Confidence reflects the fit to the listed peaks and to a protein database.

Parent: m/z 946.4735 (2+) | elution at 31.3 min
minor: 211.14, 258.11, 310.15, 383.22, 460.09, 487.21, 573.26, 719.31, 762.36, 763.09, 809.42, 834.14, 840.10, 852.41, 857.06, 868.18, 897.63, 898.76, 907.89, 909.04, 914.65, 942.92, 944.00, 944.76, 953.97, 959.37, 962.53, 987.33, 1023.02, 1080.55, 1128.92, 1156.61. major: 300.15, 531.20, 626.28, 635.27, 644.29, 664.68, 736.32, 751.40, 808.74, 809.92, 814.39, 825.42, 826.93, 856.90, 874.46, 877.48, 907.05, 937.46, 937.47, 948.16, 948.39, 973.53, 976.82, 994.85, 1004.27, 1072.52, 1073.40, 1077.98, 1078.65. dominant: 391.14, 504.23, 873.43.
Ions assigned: 391.14 y3, 504.23 y4, 635.27 y5, 736.32 y6, 825.42 y15^2+, 573.26 b5, 644.29 b6, 814.39 b8, 1156.61 b11, 751.40 b14^2+, 873.43 b16^2+, 258.11 y2-H2O, 487.21 y4-NH3, 719.31 y6-NH3, 626.28 b6-H2O, 937.47 parent-H2O^2+
Assignment: IESQDAGIKTITMLDEQ - 99%
Mass error: +4.2 ppm
Intensity explained: 39%
Backbone bonds with an ion: 9 of 16
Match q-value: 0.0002
Precursor neutral mass: 1890.932 Da
Order not shown by the fragments: I1-E2, S3-D5, G7-I8, K9-I11, D15-E16

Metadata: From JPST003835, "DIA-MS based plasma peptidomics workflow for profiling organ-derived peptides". In terms of species, the sample is from Mus musculus. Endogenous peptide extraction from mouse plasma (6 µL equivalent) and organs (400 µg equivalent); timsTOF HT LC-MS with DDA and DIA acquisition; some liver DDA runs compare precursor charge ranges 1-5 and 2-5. Experimental condition: material: kidney; extract: endogenous peptide extract. No digest: the peptides were measured without adding a protease. The experiment used timsTOF HT as its mass spectrometer.